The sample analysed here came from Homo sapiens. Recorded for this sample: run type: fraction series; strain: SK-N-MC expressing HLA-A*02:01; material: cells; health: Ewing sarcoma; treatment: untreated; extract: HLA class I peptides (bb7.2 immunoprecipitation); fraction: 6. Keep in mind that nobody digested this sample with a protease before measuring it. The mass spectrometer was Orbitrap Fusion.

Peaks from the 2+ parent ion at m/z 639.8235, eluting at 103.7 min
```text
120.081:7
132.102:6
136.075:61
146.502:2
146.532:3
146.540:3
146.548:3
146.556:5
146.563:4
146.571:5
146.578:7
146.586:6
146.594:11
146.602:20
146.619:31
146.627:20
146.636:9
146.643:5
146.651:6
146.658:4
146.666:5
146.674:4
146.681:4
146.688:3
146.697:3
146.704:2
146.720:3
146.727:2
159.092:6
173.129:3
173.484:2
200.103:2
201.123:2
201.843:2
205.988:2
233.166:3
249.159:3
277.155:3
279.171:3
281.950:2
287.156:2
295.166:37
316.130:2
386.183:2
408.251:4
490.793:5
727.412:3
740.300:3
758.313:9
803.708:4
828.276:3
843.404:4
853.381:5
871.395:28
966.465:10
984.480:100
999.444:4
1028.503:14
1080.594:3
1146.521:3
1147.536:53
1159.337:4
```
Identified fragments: y1 = 132.102; immonium Y = 136.075; immonium W = 159.092; b2 = 200.103; y2-18 = 277.155; y2 = 295.166; int WE = 316.130; b3 = 386.183; y3 = 408.251; b7-18 = 740.300; b7 = 758.313; a8 = 843.404; b8-18 = 853.381; b8 = 871.395; b9-18 = 966.465; b9 = 984.480; b10 = 1147.536
Putative peptide: QAWEEGGILYL - 99%
Modified residues: none | Error: +2.5 ppm | Intensity explained: 58% | Bonds covered: 6 of 10 | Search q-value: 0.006 | Order not shown by the fragments: Q1-A2, E4-G7